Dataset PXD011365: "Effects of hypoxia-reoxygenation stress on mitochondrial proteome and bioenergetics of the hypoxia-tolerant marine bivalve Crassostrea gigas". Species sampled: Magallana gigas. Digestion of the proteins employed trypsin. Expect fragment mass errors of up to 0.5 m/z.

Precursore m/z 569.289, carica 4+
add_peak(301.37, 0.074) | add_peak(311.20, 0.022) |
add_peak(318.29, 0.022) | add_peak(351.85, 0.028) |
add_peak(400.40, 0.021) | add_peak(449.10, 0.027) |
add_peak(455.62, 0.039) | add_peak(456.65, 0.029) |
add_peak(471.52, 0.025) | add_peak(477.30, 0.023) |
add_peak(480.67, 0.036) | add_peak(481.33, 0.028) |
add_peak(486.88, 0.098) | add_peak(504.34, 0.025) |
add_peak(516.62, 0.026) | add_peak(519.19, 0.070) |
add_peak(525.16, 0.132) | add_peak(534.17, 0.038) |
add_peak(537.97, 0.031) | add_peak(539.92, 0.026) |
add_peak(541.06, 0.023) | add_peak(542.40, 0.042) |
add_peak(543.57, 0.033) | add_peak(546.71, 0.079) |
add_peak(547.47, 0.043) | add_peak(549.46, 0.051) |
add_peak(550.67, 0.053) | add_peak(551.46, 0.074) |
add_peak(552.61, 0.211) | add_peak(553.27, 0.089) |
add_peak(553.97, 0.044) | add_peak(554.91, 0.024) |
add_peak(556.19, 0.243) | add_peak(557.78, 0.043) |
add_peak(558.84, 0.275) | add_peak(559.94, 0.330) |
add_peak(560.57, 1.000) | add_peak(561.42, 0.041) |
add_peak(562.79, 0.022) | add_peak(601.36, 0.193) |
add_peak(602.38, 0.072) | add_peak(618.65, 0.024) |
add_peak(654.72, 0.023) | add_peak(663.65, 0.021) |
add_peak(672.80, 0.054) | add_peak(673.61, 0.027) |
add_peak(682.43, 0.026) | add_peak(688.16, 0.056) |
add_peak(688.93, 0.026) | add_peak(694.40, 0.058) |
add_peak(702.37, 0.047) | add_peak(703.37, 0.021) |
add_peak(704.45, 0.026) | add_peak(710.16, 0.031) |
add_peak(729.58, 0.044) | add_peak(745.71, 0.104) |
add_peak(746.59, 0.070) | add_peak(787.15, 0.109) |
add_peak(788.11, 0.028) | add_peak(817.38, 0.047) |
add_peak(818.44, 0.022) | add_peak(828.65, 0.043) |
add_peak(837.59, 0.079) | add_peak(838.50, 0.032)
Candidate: GHTDHSLEKPLELDTPTQQK
How sure: good
Molecular formula: C97H156N28O35
Theoretical neutral mass: 2273.1288 Da
Explained intensity: 22%
What each peak is:
add_peak(301.37, 0.074) [?] | add_peak(311.20, 0.022) [?] |
add_peak(318.29, 0.022) [?] | add_peak(351.85, 0.028) [?] |
add_peak(400.40, 0.021) [?] | add_peak(449.10, 0.027) [?] |
add_peak(455.62, 0.039) [?] | add_peak(456.65, 0.029) [?] |
add_peak(471.52, 0.025) [?] | add_peak(477.30, 0.023) [?] |
add_peak(480.67, 0.036) [?] | add_peak(481.33, 0.028) [?] |
add_peak(486.88, 0.098) [b13^3+] | add_peak(504.34, 0.025) [y4] |
add_peak(516.62, 0.026) [?] | add_peak(519.19, 0.070) [?] |
add_peak(525.16, 0.132) [b14^3+] | add_peak(534.17, 0.038) [?] |
add_peak(537.97, 0.031) [?] | add_peak(539.92, 0.026) [?] |
add_peak(541.06, 0.023) [?] | add_peak(542.40, 0.042) [?] |
add_peak(543.57, 0.033) [?] | add_peak(546.71, 0.079) [?] |
add_peak(547.47, 0.043) [?] | add_peak(549.46, 0.051) [?] |
add_peak(550.67, 0.053) [?] | add_peak(551.46, 0.074) [?] |
add_peak(552.61, 0.211) [?] | add_peak(553.27, 0.089) [?] |
add_peak(553.97, 0.044) [?] | add_peak(554.91, 0.024) [?] |
add_peak(556.19, 0.243) [?] | add_peak(557.78, 0.043) [?] |
add_peak(558.84, 0.275) [b15^3+] | add_peak(559.94, 0.330) [?] |
add_peak(560.57, 1.000) [?] | add_peak(561.42, 0.041) [?] |
add_peak(562.79, 0.022) [?] | add_peak(601.36, 0.193) [y5] |
add_peak(602.38, 0.072) [y5 isotope] | add_peak(618.65, 0.024) [?] |
add_peak(654.72, 0.023) [?] | add_peak(663.65, 0.021) [?] |
add_peak(672.80, 0.054) [?] | add_peak(673.61, 0.027) [?] |
add_peak(682.43, 0.026) [?] | add_peak(688.16, 0.056) [?] |
add_peak(688.93, 0.026) [?] | add_peak(694.40, 0.058) [?] |
add_peak(702.37, 0.047) [y6] | add_peak(703.37, 0.021) [y6 isotope] |
add_peak(704.45, 0.026) [?] | add_peak(710.16, 0.031) [?] |
add_peak(729.58, 0.044) [?] | add_peak(745.71, 0.104) [?] |
add_peak(746.59, 0.070) [?] | add_peak(787.15, 0.109) [b14^2+] |
add_peak(788.11, 0.028) [?] | add_peak(817.38, 0.047) [y7] |
add_peak(818.44, 0.022) [y7 isotope] | add_peak(828.65, 0.043) [?] |
add_peak(837.59, 0.079) [?] | add_peak(838.50, 0.032) [?]